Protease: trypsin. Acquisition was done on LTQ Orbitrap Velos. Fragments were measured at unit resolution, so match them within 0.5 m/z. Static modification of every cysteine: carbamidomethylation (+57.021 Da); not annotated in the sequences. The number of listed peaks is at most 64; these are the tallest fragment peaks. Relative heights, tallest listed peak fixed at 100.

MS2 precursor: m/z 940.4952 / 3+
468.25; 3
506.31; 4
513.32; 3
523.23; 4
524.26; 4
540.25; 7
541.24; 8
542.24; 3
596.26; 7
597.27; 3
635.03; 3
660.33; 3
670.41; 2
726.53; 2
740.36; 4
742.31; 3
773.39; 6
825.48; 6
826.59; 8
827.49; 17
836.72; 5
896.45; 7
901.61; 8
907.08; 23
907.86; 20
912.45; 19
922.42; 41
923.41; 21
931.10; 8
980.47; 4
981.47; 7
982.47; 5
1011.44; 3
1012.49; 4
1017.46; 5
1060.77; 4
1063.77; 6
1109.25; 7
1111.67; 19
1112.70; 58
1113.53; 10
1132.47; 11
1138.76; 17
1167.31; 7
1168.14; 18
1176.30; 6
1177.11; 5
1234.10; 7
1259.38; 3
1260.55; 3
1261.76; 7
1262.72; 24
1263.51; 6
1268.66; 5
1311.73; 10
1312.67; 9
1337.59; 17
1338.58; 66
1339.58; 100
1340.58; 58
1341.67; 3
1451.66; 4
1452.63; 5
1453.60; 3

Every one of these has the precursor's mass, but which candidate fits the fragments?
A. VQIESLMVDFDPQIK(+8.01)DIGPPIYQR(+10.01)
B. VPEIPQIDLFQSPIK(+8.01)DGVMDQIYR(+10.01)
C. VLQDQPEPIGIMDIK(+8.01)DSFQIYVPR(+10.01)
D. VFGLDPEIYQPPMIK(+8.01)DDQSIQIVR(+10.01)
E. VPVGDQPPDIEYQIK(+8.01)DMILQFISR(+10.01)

Choice E, VPVGDQPPDIEYQIK(+8.01)DMILQFISR(+10.01).

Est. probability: 99%
Ion assignments:
- y18^2+, 1112.70
- y21^2+, 1262.72
- y9, 1132.47
- b6, 596.26
- y20^2+, 1234.10
- y8, 1017.46
- y10, 1268.66
- b5, 468.25
- y5, 660.33
- b6 13C, 597.27